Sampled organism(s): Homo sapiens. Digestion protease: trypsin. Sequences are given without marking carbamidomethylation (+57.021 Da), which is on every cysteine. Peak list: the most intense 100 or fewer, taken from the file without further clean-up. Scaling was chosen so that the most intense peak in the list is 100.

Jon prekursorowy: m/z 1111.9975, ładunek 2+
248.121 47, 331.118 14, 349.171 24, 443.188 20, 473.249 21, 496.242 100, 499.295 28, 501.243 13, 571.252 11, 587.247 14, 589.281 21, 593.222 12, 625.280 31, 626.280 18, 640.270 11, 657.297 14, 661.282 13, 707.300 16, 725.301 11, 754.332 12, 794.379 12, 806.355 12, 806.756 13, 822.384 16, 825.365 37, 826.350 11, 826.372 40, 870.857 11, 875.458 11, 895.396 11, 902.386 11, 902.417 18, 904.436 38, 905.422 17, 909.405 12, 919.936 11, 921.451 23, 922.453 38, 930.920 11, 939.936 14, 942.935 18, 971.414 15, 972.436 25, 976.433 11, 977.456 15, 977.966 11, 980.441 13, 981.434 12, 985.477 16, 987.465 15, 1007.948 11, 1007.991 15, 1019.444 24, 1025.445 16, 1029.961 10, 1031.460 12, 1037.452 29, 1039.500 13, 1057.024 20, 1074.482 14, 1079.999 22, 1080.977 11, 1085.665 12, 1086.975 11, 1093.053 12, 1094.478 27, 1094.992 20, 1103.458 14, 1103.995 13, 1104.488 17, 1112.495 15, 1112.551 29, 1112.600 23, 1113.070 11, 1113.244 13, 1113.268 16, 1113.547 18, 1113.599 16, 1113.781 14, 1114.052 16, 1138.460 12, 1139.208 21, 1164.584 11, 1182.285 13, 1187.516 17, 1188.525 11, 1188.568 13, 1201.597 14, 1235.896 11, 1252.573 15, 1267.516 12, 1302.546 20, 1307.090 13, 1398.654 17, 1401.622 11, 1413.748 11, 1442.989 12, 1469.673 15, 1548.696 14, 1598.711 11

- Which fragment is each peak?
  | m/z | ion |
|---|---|
| 248.121 | y2 +TQ |
| 349.171 | y3 +T |
| 496.242 | y4 +F |
| 625.280 | y5 +E |
| 754.332 | y6 +E |
| 825.365 | y7 +A |
| 972.436 | y8 +F |
| 1187.516 | y10 +NT |
| 1302.546 | y11 +D |
| 1401.622 | y12 +V |
| 1548.696 | y13 +F |
| 501.243 | b4 |
| 822.384 | b7 +SSF |
| 921.451 | b8 +V |
| 1398.654 | b12 |
| 1469.673 | b13 +A |
| 1598.711 | b14 +E |
| 571.252 | b5-NH3 |
| 657.297 | b6-H2O |
| 904.436 | b8-NH3 |
| 1019.444 | b9-NH3 |
| 473.249 | a4 |
| 626.280 | y5 iso1 |
| 1188.525 | y10 iso1 |

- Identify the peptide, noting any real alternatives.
    SLNWSSFVDNTFAEEFTTQ - very strong

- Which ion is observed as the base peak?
  The peak at m/z 496.242 belongs to y4, i.e. the last 4 residues (FTTQ), charge 1+.

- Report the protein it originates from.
  LIM domain and actin-binding protein 1 (LIMA1, Q9UHB6), residues 704 to 722.

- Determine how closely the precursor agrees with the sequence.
  By calculation the m/z is 1111.9975, which means an error of 0.0 ppm.